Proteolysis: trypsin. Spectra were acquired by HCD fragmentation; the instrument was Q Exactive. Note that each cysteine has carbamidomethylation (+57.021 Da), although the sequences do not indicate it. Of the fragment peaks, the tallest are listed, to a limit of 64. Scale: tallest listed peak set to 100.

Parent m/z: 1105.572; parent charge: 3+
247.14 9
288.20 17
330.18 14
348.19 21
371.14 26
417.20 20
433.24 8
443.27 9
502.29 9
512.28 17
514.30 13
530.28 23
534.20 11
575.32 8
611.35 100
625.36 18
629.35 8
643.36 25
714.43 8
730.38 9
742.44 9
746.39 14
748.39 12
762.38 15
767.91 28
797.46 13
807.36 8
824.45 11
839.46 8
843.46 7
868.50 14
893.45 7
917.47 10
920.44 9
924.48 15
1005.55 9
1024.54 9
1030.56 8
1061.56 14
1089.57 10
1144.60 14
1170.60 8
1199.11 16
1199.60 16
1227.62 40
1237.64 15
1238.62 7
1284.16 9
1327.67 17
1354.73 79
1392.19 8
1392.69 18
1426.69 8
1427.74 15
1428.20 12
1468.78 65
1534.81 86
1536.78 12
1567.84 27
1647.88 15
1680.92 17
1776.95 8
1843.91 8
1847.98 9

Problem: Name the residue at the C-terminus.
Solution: It is arginine (R).

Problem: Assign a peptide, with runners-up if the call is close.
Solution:
1) VFTLAESLGGYESLAELPSIMTHASVPPELR, 99%

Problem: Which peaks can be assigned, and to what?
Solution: 247.14 b2, 288.20 y2, 330.18 b3-H2O, 348.19 b3, 443.27 b4-H2O, 514.30 y4, 611.35 y5, 730.38 b7-H2O, 748.39 b7, 767.91 y14 2+, 797.46 y7, 824.45 y15 2+, 843.46 b8-H2O, 868.50 y8, 924.48 y17 2+, 1005.55 y9, 1024.54 y19 2+, 1089.57 y10-NH3, 1170.60 y21 2+, 1199.11 y22 2+, 1227.62 y23 2+, 1237.64 y11, 1284.16 y24 2+, 1327.67 y25 2+, 1392.19 y26 2+, 1392.69 y26 2+ M+1, 1534.81 y14, 1647.88 y15, 1776.95 y16, 1847.98 y17

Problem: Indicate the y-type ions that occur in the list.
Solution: y2, y4, y5, y7, y8, y9, y11, y14, y15, y16, y17, y19, y21, y22, y23, y24, y25 and y26.